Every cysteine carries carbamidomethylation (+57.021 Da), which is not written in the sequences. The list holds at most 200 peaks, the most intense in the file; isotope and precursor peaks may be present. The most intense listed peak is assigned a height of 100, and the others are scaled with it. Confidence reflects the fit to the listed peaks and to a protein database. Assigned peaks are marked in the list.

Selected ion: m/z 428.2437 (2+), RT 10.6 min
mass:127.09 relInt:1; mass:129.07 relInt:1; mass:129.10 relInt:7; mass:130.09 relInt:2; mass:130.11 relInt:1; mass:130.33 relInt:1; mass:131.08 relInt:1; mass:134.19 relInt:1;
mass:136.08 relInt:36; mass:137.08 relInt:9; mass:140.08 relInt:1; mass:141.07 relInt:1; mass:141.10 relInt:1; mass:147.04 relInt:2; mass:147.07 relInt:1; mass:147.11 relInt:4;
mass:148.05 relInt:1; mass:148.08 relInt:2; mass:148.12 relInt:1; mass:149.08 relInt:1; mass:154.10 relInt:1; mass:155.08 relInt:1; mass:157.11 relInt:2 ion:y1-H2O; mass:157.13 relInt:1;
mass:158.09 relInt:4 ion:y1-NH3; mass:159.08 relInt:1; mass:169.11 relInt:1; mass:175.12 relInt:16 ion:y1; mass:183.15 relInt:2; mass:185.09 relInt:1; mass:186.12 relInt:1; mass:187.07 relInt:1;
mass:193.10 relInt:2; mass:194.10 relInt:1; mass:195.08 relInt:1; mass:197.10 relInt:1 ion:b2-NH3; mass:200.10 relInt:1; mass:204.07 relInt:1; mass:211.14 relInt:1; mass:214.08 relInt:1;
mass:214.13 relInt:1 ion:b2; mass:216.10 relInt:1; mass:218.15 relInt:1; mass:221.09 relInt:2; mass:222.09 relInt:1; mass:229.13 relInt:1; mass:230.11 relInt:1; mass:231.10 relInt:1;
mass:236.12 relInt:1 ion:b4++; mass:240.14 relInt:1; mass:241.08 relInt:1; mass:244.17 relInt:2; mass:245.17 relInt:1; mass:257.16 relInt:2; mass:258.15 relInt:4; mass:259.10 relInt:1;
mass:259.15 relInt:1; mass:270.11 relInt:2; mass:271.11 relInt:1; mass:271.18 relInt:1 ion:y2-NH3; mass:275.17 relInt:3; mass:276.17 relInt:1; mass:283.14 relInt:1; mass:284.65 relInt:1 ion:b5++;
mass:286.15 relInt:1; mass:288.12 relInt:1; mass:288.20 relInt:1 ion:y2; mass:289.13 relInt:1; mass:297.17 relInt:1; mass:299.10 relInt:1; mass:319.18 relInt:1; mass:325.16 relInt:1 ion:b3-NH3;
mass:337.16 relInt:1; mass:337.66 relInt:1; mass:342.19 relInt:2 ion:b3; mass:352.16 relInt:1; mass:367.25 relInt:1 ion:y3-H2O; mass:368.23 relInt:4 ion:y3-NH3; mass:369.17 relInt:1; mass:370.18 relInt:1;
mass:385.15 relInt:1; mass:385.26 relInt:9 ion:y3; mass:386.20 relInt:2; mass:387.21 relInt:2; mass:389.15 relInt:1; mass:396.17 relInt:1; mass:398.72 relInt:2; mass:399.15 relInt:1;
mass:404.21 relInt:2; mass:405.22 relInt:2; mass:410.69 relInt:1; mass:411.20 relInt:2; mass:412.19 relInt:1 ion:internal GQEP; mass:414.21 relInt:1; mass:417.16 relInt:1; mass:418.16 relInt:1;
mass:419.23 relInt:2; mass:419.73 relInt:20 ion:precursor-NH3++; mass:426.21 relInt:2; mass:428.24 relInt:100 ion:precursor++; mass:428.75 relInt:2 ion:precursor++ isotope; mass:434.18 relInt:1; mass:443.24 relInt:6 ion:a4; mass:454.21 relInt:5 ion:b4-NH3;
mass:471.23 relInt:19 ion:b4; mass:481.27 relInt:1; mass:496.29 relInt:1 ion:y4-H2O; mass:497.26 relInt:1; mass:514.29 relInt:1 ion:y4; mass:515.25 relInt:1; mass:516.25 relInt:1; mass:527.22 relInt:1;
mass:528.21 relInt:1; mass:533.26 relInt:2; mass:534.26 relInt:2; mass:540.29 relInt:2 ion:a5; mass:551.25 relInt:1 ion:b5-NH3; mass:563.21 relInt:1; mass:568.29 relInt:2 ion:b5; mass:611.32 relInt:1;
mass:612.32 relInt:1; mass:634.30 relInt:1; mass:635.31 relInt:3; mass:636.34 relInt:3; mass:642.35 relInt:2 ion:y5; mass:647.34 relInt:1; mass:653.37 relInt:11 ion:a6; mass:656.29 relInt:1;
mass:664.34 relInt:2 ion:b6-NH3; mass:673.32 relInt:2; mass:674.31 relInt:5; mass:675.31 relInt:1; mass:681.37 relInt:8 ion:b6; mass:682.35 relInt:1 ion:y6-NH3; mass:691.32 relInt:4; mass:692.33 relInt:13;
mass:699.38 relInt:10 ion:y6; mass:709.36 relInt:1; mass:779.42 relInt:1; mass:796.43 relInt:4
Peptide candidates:
  RGQEPLR (prob. 99%)
Modified residues: none
Formula: C35H62N14O11
Error: +0.7 ppm
Intensity explained: 56%
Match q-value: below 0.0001
Organism: Mus musculus
Precursor neutral mass: 854.473 Da
Residues whose order the peaks leave open: none
Probable co-eluting peptide: YGTEEQK, charge 2, m/z 427.70; its peaks: 147.11 (y1), 221.09 (b2), 275.17 (y2), 404.21 (y3), 533.26 (y4), 634.30 (y5), 691.32 (y6)

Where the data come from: Taxon: Mus musculus. Recorded for this sample: material: liver; extract: carbamyl-lysine peptide immunoenrichment. Proteins were cut into peptides with trypsin. Acquisition details: instrument Orbitrap Fusion Lumos, fragmentation HCD.